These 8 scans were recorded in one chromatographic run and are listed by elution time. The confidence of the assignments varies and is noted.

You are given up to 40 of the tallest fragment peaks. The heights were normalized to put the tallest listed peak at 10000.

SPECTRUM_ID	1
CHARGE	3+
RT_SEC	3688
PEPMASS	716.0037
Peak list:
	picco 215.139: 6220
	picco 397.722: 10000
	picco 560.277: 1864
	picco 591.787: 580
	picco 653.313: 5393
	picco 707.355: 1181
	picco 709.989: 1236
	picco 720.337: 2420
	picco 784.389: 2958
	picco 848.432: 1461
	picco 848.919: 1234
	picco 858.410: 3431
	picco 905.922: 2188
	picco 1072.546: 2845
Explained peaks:
397.722  y_6++
591.787  y_9++
653.313  y_15+++
720.337  y_11++
784.389  y_12++
848.432  y_13++
905.922  y_14++
Call: ADFDQKQEWSDTPQHRR at M+2
Estimated probability: 0.90

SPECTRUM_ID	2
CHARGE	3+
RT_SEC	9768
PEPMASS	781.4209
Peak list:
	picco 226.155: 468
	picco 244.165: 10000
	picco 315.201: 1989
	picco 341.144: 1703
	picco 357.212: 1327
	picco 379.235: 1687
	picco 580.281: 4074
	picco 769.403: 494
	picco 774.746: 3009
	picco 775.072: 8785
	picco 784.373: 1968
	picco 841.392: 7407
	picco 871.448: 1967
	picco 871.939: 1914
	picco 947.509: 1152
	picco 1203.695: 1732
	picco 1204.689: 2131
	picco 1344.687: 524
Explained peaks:
226.155  y_2-H2O+
244.165  y_2+
315.201  y_3+
341.144  b_3-NH3+
774.746  p-H2O+++
775.072  p-NH3+++
871.448  y_16++
947.509  y_9+
1344.687  y_12+
Call: QQTIKPDGKPNWSLADFVAPK at M+2
Estimated probability: 0.90

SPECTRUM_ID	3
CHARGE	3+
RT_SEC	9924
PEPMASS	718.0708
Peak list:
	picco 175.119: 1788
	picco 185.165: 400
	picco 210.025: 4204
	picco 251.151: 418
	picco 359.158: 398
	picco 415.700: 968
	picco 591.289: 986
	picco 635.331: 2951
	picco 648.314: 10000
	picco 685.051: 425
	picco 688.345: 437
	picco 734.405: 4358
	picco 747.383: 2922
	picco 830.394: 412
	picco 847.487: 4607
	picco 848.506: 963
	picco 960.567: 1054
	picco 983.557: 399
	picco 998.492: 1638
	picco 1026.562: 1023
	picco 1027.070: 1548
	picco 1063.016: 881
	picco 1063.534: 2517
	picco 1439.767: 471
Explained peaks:
635.331  y_6+
734.405  y_7+
847.487  y_8+
960.567  y_9+
1026.562  y_18++
1027.070  y_18++ M+1
1063.534  b_9+
Call: VSDEIKIYDKLLVNSSLSK at M+1
Estimated probability: 0.90

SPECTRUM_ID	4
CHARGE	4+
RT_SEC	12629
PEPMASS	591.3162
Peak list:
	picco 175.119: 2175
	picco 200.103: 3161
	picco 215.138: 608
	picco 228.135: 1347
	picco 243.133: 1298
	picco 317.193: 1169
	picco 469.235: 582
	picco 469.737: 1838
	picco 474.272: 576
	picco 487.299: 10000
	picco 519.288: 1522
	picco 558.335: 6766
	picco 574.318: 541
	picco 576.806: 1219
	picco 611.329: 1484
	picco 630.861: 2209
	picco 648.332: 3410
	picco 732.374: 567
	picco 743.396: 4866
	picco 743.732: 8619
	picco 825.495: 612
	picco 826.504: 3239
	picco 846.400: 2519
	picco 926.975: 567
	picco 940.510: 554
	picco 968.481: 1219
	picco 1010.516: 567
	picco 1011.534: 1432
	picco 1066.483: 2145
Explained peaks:
175.119  y_1+
228.135  int(GVA)
317.193  y_3+
487.299  y_5+
558.335  y_6+
732.374  b_6+
825.495  y_9+
826.504  y_9+ M+1
846.400  b_7+
940.510  y_10+
1066.483  b_9+
Call: GREFLENYGVAIADGPLAGLAAR at M+2
Estimated probability: 0.90

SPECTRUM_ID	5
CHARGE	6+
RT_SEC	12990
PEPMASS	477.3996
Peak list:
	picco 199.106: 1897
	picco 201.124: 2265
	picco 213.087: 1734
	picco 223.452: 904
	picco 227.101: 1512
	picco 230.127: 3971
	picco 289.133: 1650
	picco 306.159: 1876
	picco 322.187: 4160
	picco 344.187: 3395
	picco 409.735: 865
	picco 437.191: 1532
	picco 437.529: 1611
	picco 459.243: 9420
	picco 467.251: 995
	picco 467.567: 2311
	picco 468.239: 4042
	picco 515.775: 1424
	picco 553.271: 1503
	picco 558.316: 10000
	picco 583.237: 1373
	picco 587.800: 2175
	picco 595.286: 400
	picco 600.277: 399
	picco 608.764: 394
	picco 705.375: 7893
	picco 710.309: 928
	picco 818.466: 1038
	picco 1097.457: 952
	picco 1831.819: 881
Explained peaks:
199.106  int(TP)
213.087  int(PD)
227.101  int(PE)
230.127  y_3++
306.159  a_2+
322.187  y_2+
344.187  y_8+++
409.735  y_6++
459.243  y_3+
467.251  y_7++
467.567  y_12+++
515.775  y_8++
558.316  y_4+
583.237  int(PESGPD)
587.800  y_10++
705.375  y_5+
818.466  y_6+
1097.457  b_9+
Call: WFNDEKGYGFITPESGPDLFVHFR at M+1
Estimated probability: 0.90

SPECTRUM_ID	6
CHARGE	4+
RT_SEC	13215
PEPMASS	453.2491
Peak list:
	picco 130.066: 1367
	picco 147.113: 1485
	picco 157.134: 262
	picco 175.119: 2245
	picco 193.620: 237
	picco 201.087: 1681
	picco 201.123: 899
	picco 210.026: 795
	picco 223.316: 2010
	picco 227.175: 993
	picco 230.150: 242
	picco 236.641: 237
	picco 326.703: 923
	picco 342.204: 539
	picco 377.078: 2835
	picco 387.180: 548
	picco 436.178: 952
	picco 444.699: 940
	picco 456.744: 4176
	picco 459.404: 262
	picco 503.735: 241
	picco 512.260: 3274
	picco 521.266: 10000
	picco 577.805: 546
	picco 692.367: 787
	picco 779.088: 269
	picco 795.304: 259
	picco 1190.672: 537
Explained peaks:
175.119  y_1+
201.087  b_2+
227.175  int(LL)
326.703  y_5++
342.204  int(LLD)
456.744  y_7++
512.260  y_8-H2O++
521.266  y_8++
577.805  y_9++
Call: AELLDLLEMELAHRR at M+1
Estimated probability: 0.75
Other candidates: AELIDLLEMELAHRR at M+1, probability 0.15
The sequence fits with Ile and with Leu.

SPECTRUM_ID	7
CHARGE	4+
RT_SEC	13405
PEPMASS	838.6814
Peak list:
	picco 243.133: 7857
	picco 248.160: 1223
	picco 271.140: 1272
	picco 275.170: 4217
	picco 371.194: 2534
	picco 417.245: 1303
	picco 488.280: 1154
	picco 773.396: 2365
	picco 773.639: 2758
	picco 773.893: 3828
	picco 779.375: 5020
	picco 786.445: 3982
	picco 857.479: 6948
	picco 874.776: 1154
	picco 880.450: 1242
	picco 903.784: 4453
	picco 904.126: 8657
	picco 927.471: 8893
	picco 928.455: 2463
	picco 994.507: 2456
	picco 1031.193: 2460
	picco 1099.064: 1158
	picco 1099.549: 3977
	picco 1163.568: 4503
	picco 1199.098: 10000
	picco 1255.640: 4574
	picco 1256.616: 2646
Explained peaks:
243.133  b_2+
248.160  y_2+
271.140  int(AAQ)
371.194  b_3+
903.784  y_24+++
904.126  y_24+++ M+1
927.471  y_25+++
1099.064  y_19++
1163.568  y_20++
1199.098  y_21++
1255.640  y_22++
Call: LEQSLAAQLAELEAMKGSSELQKEIEFETK at M+1
Estimated probability: 0.90

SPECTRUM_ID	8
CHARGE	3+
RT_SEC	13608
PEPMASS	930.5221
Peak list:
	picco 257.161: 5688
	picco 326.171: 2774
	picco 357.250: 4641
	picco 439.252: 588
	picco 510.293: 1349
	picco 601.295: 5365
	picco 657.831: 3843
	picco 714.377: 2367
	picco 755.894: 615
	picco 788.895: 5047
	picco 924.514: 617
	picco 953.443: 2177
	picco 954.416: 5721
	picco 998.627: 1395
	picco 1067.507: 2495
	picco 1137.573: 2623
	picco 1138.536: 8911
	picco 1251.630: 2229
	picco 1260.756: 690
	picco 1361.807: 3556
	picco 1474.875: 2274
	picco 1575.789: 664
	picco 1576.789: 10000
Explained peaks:
357.250  y_3+
601.295  b_11++
657.831  b_12++
714.377  b_13++
755.894  b_14-H2O++
924.514  p-NH3+++
998.627  y_9+
1260.756  y_11+
1361.807  y_12+
1474.875  y_13+
Call: LASDKSAYIDHLLTYVDLATLKPLK at M+1
Estimated probability: 0.90

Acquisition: The material is from Pseudomonas putida KT2440. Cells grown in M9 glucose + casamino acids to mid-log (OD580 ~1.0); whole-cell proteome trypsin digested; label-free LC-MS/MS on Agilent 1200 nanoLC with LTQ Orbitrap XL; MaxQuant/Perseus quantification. Experimental condition: strain: PaW85 (KT2440 isogenic); material: whole cells; genotype: wild type; medium: M9 glucose + casamino acids; time: mid-log phase. Enzyme used for proteolysis: trypsin. Instrument for these spectra: LTQ Orbitrap XL.